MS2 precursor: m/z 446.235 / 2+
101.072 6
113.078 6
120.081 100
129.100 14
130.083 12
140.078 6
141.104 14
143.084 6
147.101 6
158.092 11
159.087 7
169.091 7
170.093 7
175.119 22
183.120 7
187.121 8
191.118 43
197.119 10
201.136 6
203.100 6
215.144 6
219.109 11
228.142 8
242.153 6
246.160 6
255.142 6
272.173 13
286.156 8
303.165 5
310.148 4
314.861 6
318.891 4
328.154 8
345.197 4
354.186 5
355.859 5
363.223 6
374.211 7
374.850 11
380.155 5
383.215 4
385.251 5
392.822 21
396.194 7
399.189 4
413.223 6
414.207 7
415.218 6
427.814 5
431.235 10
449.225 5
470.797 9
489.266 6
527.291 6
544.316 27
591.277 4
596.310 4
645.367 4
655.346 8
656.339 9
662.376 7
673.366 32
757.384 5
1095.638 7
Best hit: AFEIQQR
Probability correct: 95%
Calculated monoisotopic mass: 890.4610 Da
Cleavages seen: 4 of 6
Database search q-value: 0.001
From protein: Chromosome segregation ATPases (Cgl2275, Q8NNC9)
Residues: 287-293
Organism: Corynebacterium glutamicum
Order not shown by the fragments: A1-F2
Fragment annotation:
- 175.119: y1
- 431.235: y3
- 544.316: y4
- 673.366: y5
- 219.109: b2
- 158.092: y1-17
- 286.156: y2-17
- 413.223: y3-18
- 414.207: y3-17
- 527.291: y4-17
- 655.346: y5-18
- 656.339: y5-17
- 191.118: a2
- 101.072: imm(Q)
- 120.081: imm(F)

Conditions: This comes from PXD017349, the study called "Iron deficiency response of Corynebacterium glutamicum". Species: Corynebacterium glutamicum ATCC 13032. Conditions of this sample: strain: ATCC 13032; genotype: wild type; material: cells; medium: glucose minimal medium; time: late exponential phase; treatment: regular iron; dose: 36 µM iron. Cleaved with trypsin. The spectra were recorded on TripleTOF 6600.